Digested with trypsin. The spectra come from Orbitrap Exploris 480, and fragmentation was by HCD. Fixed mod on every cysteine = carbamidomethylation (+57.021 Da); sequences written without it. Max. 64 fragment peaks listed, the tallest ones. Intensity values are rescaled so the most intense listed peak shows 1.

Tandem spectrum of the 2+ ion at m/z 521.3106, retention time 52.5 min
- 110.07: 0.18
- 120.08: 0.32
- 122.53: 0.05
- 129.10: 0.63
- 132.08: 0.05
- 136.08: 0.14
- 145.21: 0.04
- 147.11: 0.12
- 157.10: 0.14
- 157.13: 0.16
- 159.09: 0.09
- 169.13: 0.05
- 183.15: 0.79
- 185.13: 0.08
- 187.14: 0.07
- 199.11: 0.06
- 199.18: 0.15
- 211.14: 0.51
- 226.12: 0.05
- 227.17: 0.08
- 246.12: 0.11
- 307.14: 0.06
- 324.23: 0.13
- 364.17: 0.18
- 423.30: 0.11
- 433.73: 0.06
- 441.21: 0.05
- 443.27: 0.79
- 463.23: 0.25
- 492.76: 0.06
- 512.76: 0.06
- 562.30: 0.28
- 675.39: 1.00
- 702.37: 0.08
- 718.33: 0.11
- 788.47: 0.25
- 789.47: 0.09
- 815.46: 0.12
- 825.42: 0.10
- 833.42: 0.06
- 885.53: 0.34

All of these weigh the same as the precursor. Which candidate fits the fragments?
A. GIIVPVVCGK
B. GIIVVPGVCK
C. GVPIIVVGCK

Option C.

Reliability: 99%
Marked peaks: 129.10 (a2); 147.11 (y1); 157.10 (b2); 183.15 (internal PI-CO); 199.18 (internal II-CO); 211.14 (internal PI); 227.17 (internal II); 307.14 (y2); 324.23 (internal PII); 364.17 (y3); 423.30 (internal VPII); 443.27 (y8^2); 463.23 (y4); 562.30 (y5); 675.39 (y6); 788.47 (y7); 885.53 (y8)